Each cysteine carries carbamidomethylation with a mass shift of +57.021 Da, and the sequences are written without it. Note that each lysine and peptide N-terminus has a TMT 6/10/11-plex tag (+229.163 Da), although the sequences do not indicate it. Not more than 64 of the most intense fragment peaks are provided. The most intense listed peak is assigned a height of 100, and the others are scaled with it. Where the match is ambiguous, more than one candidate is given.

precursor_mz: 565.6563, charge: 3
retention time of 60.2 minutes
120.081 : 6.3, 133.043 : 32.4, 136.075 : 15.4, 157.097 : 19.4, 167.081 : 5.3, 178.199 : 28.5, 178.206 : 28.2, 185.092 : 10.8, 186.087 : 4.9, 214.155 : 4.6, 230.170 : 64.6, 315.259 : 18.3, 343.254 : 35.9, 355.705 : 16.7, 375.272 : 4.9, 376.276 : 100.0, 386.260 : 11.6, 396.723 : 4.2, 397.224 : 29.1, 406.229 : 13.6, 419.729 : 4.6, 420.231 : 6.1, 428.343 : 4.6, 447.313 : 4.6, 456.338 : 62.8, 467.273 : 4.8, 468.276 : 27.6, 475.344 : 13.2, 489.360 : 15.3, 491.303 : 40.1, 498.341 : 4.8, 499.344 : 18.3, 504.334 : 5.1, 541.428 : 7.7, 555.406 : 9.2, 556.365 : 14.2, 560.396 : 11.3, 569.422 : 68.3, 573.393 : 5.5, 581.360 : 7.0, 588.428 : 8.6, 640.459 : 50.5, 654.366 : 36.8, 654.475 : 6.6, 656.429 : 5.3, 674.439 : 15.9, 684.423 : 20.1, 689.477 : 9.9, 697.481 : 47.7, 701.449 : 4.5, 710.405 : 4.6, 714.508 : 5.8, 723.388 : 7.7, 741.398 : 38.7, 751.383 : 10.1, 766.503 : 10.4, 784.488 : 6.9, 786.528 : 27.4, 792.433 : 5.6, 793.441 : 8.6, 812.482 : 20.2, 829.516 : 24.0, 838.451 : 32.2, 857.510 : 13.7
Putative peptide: ILLAGCPSYDK - very high, 99%
Modifications: only the fixed ones; Explained intensity: 61%; Source protein: Bifunctional UDP-N-acetylglucosamine 2-epimerase/N-acetylmannosamine kinase (Gne, Q91WG8); Taxon: Mus musculus; Neutral mass: 1693.947 Da; Order not fixed by the main ion series: none
Peak assignments:
133.04: C(cam) immonium
136.08: Y immonium
157.10: int PS-CO
167.08: int PS-H2O
185.09: int PS
230.17: whole tag
315.26: a1
343.25: b1
376.28: y1
419.73: y5^2
428.34: a2
456.34: b2
491.30: y2
541.43: a3
569.42: b3
640.46: b4
654.37: y3
697.48: b5
723.39: y4-H2O
741.40: y4
829.52: a6
838.45: y5
857.51: b6

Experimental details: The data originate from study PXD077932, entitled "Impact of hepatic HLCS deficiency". Sample: Mus musculus. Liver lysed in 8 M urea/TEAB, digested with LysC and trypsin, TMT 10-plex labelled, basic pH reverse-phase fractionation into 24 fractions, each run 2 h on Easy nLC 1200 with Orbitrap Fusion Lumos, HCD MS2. Sample conditions: run type: fraction series; material: liver; genotype: Hlcs floxed; time: 24 h fasted; tmt mix: eGFP-injected control and iCre-injected Hlcs liver knockout; fraction: 12. Proteolytic enzyme: trypsin. Mass spectrometer Orbitrap Fusion Lumos, fragmentation HCD.